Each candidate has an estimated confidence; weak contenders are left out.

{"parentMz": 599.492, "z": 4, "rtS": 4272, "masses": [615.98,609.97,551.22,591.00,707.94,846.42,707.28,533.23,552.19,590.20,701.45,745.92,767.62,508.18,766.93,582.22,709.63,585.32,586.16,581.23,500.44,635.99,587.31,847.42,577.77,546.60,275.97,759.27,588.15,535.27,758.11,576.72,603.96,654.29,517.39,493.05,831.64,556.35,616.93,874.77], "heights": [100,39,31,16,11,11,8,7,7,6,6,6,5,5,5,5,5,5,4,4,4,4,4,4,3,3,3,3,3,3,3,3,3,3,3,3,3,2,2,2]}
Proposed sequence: C[+57.0215]DC[+57.0215]DPSKDFTWHSYSC[+57.0215]TTK
Match confidence: near certain
Molecular formula: C100H143N27O36S3 | Monoisotopic mass: 2393.9351 Da | Share of listed intensity explained: 48% | Cleavages seen: 6 of 18 | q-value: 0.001 | From protein: Alpha-1,2 mannosyltransferase KTR1 (KTR1, P27810) | Residues: 357-375 | Order not shown by the fragments: C1-D2, C3-D4, P5-F9, W11-H12, Y14-K19
Fragment matches: y15(3+) at 615.98, b4 at 551.22, y7 at 846.42, b4 iso1 at 552.19, y9(2+) at 585.32, y10(2+) at 635.99, y7 iso1 at 847.42, b2 at 275.97, y6 at 759.27

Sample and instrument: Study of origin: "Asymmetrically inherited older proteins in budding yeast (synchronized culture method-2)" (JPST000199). The sample was obtained from Saccharomyces cerevisiae. Recorded for this sample: run type: fraction series; material: daughter cells; time: one synchronized cell cycle from virgin G1 cells; fraction: 8. Protein digestion was performed with trypsin. MS instrument: LTQ Orbitrap. Fragment tolerance: 0.5 m/z.